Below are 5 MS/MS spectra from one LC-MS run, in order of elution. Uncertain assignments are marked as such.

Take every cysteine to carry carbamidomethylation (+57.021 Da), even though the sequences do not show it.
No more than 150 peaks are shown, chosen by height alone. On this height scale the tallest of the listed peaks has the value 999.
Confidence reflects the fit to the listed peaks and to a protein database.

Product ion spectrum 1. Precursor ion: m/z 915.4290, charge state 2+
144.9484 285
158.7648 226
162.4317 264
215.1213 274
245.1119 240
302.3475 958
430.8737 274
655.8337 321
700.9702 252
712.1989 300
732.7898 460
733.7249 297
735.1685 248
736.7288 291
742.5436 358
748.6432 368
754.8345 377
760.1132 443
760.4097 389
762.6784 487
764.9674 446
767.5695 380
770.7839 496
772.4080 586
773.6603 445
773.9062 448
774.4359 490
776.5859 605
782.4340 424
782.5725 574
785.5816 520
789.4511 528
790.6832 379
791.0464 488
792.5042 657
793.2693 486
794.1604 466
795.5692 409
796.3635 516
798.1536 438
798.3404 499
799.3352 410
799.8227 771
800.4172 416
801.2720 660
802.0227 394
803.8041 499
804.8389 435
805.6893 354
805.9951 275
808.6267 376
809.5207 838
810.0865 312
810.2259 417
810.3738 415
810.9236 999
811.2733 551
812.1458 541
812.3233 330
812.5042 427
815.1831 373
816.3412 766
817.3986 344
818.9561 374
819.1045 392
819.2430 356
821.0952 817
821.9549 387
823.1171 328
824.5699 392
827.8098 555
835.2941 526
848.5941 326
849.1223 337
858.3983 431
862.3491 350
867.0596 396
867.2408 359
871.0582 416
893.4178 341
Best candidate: unknown
Observed mass: 1828.843 Da

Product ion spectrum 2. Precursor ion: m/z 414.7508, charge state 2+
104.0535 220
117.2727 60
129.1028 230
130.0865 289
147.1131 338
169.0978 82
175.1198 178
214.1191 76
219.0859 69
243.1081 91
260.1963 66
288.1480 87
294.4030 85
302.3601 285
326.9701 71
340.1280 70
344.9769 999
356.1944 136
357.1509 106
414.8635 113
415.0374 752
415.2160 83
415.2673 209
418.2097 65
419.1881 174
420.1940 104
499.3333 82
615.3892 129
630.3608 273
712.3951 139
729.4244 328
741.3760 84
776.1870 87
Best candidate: VNNQLIK
Certainty: likely, 80%
Could also be: anything else [long shot, 20%]
Observed mass: 827.487 Da
Fragment ions:
| m/z | ion |
|---|---|
| 147.1131 | y(1) |
| 260.1963 | y(2) |
| 615.3892 | y(5) |
| 729.4244 | y(6) |
| 214.1191 | b(2) |
| 129.1028 | y(1)-H2O |
| 130.0865 | y(1)-NH3 |
| 712.3951 | y(6)-NH3 |
| 356.1944 | NQL internal |
| 357.1509 | NNQ internal |

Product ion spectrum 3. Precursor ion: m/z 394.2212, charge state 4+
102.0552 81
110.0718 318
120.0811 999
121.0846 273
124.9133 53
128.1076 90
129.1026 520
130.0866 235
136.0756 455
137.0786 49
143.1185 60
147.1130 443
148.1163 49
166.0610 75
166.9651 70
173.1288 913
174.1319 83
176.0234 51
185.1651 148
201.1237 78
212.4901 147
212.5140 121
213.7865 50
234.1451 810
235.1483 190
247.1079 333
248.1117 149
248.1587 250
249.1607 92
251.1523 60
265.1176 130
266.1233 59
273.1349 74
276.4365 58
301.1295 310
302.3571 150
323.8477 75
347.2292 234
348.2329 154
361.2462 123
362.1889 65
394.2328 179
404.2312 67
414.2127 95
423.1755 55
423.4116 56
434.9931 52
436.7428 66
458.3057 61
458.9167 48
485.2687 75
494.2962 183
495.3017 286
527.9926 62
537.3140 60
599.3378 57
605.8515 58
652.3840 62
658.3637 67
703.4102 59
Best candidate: SLYHLEKNEVLTK
Certainty: very likely, 90%
Mods: none
Explained intensity: 40%
Observed mass: 1572.856 Da
Residues whose order the peaks leave open: S1-L2, L5-K7, N8-V10
Fragment ions:
| m/z | ion |
|---|---|
| 147.1130 | y(1) |
| 248.1587 | y(2) |
| 361.2462 | y(3) |
| 703.4102 | y(6) |
| 537.3140 | y(9)^2 |
| 605.8515 | y(10)^2 |
| 404.2312 | y(10)^3 |
| 201.1237 | b(2) |
| 129.1026 | y(1)-H2O |
| 130.0866 | y(1)-NH3 |
| 173.1288 | a(2) |
| 414.2127 | LYH internal |
| 485.2687 | LEKN internal |
| 102.0552 | E immonium |
| 110.0718 | H immonium |
| 136.0756 | Y immonium |
| 137.0786 | Y immonium iso1 |
| 148.1163 | y(1) iso1 |
| 174.1319 | a(2) iso1 |
| 249.1607 | y(2) iso1 |

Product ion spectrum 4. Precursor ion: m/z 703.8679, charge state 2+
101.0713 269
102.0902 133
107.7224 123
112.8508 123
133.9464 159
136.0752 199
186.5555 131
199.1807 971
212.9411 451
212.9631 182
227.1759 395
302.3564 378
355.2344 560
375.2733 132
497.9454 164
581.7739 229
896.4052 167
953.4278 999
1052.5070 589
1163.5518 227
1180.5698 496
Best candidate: ILQESSIAQFDR
Certainty: toss-up, 40%
Could also be: anything else [toss-up, 60%]
Observed mass: 1405.721 Da
Fragment ions:
| m/z | ion |
|---|---|
| 1052.5070 | y(9) |
| 1180.5698 | y(10) |
| 227.1759 | b(2) |
| 355.2344 | b(3) |
| 1163.5518 | y(10)-NH3 |
| 581.7739 | y(10)-H2O^2 |
| 199.1807 | a(2) |
| 101.0713 | Q immonium |

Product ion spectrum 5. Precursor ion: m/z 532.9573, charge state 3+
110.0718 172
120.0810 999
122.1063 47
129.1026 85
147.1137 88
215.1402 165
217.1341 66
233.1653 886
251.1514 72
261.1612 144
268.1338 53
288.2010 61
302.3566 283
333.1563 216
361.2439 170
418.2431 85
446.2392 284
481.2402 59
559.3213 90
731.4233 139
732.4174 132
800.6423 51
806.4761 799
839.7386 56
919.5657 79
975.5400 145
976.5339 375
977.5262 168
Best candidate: no reliable match
Observed mass: 1595.850 Da

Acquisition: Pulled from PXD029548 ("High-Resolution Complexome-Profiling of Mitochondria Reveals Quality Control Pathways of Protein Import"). The sample originates from Saccharomyces cerevisiae. Recorded for this sample: material: isolated mitochondria; extract: digitonin-solubilised protein complexes, blue native gel slice; fraction: gel slice 113. For digestion, trypsin was used. Source instrument: Orbitrap Exploris 480.